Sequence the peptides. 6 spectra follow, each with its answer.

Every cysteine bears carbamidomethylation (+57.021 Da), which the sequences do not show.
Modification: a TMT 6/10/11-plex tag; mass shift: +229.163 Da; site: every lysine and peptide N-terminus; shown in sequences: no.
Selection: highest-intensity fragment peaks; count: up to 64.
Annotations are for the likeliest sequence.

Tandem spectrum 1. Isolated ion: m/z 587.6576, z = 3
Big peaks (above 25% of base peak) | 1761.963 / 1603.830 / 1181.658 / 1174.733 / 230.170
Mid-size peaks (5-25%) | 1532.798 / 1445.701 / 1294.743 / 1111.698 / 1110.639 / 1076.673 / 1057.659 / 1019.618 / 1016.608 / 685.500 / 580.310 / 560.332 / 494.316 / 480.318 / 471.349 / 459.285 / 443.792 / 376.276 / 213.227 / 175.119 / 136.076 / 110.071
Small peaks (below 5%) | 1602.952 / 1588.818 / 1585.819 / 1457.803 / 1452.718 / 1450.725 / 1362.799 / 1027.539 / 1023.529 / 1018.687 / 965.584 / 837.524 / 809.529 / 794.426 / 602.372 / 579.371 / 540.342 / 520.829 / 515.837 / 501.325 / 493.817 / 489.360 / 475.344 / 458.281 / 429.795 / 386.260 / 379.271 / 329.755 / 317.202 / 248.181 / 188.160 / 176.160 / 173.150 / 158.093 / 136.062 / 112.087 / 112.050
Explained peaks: 112.087 -> imm(R-NH3), 136.076 -> imm(Y), 158.093 -> y1-NH3, 175.119 -> y1, 230.170 -> tag ion, 317.202 -> b1, 580.310 -> y4, 809.529 -> a3, 837.524 -> b3, 965.584 -> b4, 1181.658 -> b6, 1294.743 -> b7, 1457.803 -> b8
Hits:
1. SKYQTDLYER (confidence 99%)
Modifications: only the fixed ones
Monoisotopic mass: 1759.9510 Da
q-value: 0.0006
Species: Homo sapiens

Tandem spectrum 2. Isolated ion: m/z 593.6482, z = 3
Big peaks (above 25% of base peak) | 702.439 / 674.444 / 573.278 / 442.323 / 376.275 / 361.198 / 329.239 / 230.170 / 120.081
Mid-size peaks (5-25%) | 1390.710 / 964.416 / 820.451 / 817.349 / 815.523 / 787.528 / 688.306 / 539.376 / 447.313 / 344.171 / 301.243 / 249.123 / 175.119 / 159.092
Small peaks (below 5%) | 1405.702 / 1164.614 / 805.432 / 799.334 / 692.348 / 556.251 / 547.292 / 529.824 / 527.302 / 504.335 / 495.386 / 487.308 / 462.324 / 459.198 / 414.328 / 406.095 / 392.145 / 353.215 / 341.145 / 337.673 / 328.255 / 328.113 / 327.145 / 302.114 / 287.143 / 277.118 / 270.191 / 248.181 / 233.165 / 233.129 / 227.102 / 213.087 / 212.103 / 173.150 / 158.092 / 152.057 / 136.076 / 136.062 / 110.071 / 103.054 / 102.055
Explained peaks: 102.055 -> imm(E), 120.081 -> imm(F), 136.076 -> imm(Y), 158.092 -> y1-NH3, 159.092 -> imm(W), 175.119 -> y1, 213.087 -> int(DP), 230.170 -> tag ion, 249.123 -> int(FE-CO), 277.118 -> int(FE), 287.143 -> y4 2+, 301.243 -> a1, 302.114 -> int(DW), 328.113 -> int(DPD), 329.239 -> b1, 344.171 -> y2-NH3, 361.198 -> y2, 392.145 -> int(FED), 414.328 -> a2, 442.323 -> b2, 459.198 -> y3-NH3, 539.376 -> b3, 556.251 -> y4-NH3, 573.278 -> y4, 674.444 -> a4, 688.306 -> y5, 702.439 -> b4, 787.528 -> a5, 799.334 -> y6-H2O, 815.523 -> b5, 817.349 -> y6, 964.416 -> y7
Hits:
1. VLPYIFEDPDWR (confidence 99%)
Modifications: only the fixed ones
Monoisotopic mass: 1777.9242 Da
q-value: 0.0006
Species: Homo sapiens

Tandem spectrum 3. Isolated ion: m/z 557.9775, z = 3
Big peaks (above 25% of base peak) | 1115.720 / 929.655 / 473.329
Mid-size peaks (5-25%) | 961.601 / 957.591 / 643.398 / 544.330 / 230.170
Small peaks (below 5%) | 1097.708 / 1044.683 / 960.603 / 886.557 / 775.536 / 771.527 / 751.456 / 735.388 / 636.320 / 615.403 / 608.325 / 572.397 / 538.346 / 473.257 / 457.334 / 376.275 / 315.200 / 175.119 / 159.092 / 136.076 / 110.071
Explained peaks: 110.071 -> imm(H), 136.076 -> imm(Y), 159.092 -> imm(W), 175.119 -> y1, 230.170 -> tag ion, 473.257 -> b2, 538.346 -> y4, 608.325 -> a3, 636.320 -> b3, 735.388 -> b4, 751.456 -> y6
Hits:
1. ENYVWNVLLHR (confidence 90%)
Modifications: only the fixed ones
Monoisotopic mass: 1670.9096 Da
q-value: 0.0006
Species: Homo sapiens

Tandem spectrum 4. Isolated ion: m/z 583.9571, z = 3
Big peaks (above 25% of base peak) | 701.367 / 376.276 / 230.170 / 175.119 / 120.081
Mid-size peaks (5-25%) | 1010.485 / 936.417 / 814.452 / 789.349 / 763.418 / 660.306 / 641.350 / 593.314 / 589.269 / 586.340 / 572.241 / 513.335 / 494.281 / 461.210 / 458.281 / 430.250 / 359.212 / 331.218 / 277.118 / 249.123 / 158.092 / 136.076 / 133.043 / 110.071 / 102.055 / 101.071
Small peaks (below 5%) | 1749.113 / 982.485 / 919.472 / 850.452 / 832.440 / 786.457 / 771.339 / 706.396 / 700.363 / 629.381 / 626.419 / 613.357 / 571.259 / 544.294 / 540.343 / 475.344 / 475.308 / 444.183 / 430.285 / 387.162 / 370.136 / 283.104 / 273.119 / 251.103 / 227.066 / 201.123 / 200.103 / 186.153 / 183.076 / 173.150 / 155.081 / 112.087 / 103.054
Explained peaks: 101.071 -> imm(Q), 102.055 -> imm(E), 112.087 -> imm(R-NH3), 120.081 -> imm(F), 158.092 -> y1-NH3, 175.119 -> y1, 200.103 -> int(AQ), 230.170 -> tag ion, 249.123 -> int(FE-CO), 273.119 -> y2-NH3, 277.118 -> int(FE), 331.218 -> a1, 359.212 -> b1, 387.162 -> y3-NH3, 430.285 -> a2, 444.183 -> y4-NH3, 458.281 -> b2, 461.210 -> y4, 571.259 -> y5-H2O, 572.241 -> y5-NH3, 586.340 -> b3, 589.269 -> y5, 660.306 -> y6, 701.367 -> b4, 771.339 -> y7-H2O, 786.457 -> a5, 789.349 -> y7, 814.452 -> b5, 936.417 -> y8
Hits:
1. EVQDLFEAQGNDR (confidence 99%)
Modifications: only the fixed ones
Monoisotopic mass: 1748.8532 Da
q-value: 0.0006
Species: Homo sapiens

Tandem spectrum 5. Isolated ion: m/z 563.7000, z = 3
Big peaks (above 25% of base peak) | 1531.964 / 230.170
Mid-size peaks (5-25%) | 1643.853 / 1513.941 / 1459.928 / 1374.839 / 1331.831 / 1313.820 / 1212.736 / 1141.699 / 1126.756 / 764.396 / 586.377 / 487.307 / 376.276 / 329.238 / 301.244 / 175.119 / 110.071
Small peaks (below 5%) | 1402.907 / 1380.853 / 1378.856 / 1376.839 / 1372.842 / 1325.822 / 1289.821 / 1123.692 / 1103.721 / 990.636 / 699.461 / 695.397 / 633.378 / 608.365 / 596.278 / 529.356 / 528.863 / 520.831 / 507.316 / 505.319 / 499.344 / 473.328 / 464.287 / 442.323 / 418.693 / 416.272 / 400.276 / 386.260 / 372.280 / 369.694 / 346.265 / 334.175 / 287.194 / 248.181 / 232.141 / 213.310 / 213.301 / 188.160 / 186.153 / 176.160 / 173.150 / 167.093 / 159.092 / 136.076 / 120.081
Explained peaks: 230.170 -> tag ion, 287.194 -> b1, 372.280 -> a2, 376.276 -> y1, 400.276 -> b2, 487.307 -> b3, 505.319 -> y2, 528.863 -> b6 2+, 586.377 -> b4, 633.378 -> y3, 699.461 -> b5, 990.636 -> y4, 1103.721 -> y5, 1289.821 -> y7, 1313.820 -> b8, 1402.907 -> y8
Hits:
1. GLSVLKQEK (confidence 99%)
Modifications: only the fixed ones
Monoisotopic mass: 1688.0805 Da
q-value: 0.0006
Species: Homo sapiens

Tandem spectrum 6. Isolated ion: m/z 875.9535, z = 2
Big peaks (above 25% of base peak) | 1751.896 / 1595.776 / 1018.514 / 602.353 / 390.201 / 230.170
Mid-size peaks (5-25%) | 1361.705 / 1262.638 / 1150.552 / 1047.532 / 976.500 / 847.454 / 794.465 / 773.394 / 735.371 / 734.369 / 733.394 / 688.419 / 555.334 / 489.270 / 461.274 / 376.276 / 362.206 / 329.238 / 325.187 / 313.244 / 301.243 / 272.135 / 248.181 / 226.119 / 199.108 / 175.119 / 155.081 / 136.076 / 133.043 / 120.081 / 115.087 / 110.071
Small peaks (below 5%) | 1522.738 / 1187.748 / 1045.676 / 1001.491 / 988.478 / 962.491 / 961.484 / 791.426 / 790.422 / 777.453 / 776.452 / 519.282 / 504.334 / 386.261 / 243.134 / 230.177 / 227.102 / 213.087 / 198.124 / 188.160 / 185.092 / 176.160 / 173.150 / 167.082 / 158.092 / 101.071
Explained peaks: 120.081 -> imm(F), 133.043 -> imm(C(cam)), 158.092 -> y1-NH3, 175.119 -> y1, 230.170 -> tag ion, 272.135 -> y2-NH3, 362.206 -> a1, 390.201 -> b1, 461.274 -> a2, 489.270 -> b2, 602.353 -> b3, 733.394 -> b4, 773.394 -> y7-NH3, 790.422 -> y7, 961.484 -> b6, 962.491 -> b6 iso1, 1001.491 -> y9-NH3, 1018.514 -> y9, 1262.638 -> y11, 1361.705 -> y12
Hits:
1. CVLMPMPSLGFNR (confidence 99%)
Modifications: only the fixed ones
Monoisotopic mass: 1749.8931 Da
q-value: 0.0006
Species: Homo sapiens

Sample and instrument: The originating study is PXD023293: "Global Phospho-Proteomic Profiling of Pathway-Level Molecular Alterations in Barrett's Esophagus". The sample analysed here came from Homo sapiens. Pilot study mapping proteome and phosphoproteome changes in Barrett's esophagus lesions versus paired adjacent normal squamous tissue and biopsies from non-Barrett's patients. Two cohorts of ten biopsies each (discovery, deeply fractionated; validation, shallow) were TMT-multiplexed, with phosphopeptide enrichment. Proteolysis: trypsin. These spectra were measured on Q Exactive HF-X. Charge deconvolution was applied to those fragments whose charge was readable.